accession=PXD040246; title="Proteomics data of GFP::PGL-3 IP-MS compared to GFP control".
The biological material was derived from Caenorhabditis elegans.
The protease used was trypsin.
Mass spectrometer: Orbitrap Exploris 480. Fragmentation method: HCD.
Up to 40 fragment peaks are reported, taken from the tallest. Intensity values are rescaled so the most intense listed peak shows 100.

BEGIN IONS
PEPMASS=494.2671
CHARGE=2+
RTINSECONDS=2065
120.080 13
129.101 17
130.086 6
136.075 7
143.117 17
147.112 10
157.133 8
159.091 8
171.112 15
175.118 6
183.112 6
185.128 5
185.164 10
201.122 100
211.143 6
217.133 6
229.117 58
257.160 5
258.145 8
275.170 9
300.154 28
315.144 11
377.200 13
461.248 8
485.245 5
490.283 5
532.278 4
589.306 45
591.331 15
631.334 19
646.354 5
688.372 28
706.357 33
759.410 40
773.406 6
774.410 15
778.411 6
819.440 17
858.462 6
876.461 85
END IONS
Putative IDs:
1) DLAVGAWQK (confidence 0.99)
Chemical formula: C45H70N12O13; Theoretical neutral mass: 986.5185 Da; Matched intensity: 60%; Bond coverage: 6 of 8; Protein's organism: Caenorhabditis elegans; Neutral mass: 986.520 Da; Residues the ladder does not order: D1-L2, G5-A6
Assigned peaks: 147.112 y1, 275.170 y2, 461.248 y3, 589.306 y5, 688.372 y6, 759.410 y7, 229.117 b2, 300.154 b3, 129.101 y1-H2O, 130.086 y1-NH3, 257.160 y2-H2O, 258.145 y2-NH3, 201.122 a2, 143.117 internal AV-CO, 157.133 internal LA-CO, 171.112 internal AV, 185.128 internal LA, 315.144 internal WQ, 159.091 imm(W)